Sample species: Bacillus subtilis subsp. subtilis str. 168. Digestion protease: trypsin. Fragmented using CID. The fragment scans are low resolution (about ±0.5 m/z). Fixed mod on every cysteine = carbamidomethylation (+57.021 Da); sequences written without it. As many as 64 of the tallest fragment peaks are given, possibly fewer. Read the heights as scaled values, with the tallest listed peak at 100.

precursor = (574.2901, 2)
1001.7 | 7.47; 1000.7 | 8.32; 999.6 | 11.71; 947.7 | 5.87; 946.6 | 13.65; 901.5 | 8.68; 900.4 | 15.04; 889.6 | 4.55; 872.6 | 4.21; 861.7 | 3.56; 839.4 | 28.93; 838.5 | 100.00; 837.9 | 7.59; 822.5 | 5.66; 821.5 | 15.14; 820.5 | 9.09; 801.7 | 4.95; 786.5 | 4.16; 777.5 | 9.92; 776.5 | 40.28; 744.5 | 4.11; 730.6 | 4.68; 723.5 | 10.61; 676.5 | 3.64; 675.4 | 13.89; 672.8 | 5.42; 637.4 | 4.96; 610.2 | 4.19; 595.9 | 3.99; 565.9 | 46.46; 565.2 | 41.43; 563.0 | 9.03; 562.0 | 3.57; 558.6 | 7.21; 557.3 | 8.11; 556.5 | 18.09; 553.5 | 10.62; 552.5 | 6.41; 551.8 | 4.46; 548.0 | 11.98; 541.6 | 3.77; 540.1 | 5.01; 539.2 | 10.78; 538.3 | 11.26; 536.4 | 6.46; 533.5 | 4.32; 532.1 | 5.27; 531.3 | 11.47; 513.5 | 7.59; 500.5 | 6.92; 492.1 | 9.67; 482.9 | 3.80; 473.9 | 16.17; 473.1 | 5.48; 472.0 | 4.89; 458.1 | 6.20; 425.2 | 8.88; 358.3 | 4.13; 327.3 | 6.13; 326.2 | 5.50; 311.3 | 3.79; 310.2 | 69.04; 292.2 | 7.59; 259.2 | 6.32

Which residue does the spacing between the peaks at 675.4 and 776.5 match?
Gap 101.1: threonine (T), residue mass 101.0.

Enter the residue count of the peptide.
10 residues.

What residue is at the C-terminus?
Lysine (K)

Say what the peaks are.
ion	m/z
b3	259.2
y2-H2O	292.2
y2	310.2
y3	425.2
y8^2	473.9
y4	538.3
parent-H2O^2	565.2
b6	610.2
y5	675.4
y5 iso1	676.5
b7	723.5
y6	776.5
y6 iso1	777.5
b8-H2O	820.5
b8-NH3	821.5
b8-NH3 iso1	822.5
b8	838.5
b8 iso1	839.4
y7-NH3	872.6
y7	889.6
y8	946.6
y8 iso1	947.7

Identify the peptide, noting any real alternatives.
SNGITHIDYK
Estimated probability: 99%

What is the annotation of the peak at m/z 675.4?
m/z: 675.4 | Ion: y5 | Description: the last 5 residues (HIDYK), charge 1+

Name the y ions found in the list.
y2, y3, y4, y5, y6, y7 and y8.

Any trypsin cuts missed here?
None.

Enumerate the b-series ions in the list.
b3, b6, b7 and b8.